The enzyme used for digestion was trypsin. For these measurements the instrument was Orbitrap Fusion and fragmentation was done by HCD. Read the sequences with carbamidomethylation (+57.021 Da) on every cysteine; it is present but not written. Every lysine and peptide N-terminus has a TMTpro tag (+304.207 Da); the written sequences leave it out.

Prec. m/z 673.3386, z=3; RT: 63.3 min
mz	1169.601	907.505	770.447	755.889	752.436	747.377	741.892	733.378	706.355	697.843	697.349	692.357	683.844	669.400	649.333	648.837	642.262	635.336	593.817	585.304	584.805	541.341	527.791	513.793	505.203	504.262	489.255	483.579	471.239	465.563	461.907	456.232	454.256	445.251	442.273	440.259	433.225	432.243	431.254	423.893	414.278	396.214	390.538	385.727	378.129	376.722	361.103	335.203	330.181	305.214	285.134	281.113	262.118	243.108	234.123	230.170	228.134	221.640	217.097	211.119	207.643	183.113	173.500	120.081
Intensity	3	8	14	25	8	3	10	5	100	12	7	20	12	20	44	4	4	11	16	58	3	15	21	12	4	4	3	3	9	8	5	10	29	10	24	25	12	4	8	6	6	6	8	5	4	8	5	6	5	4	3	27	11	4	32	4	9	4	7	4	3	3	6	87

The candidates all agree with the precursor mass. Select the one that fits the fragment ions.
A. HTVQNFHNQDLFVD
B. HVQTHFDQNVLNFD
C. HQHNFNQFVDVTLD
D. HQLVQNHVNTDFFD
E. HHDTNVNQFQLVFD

The answer is HVQTHFDQNVLNFD, option B. The number of matched b and y ions is 5 for A, 16 for B, 2 for C, 3 for D and 3 for E.

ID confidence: very high
Interpreted peaks: 706.355 is b9^2; 120.081 is F immonium; 585.304 is b7^2; 649.333 is b8^2; 234.123 is internal NF-28; 454.256 is b5^2; 281.113 is y2; 755.889 is b10^2; 442.273 is b1; 527.791 is b6^2; 669.400 is b3; 541.341 is b2; 770.447 is b4; 697.843 is b9-17^2; 262.118 is internal NF; 445.251 is b5-18^2; 228.134 is internal VQ; 752.436 is b4-18; 907.505 is b5; 376.722 is b4-18^2; 697.349 is b9-18^2; 335.203 is b3^2; 414.278 is a1; 385.727 is b4^2; 305.214 is whole tag; 243.108 is internal QN; 378.129 is y3-17; 505.203 is internal FDQN; 221.640 is b1^2; 747.377 is b10-17^2; 1169.601 is b7; 285.134 is internal HF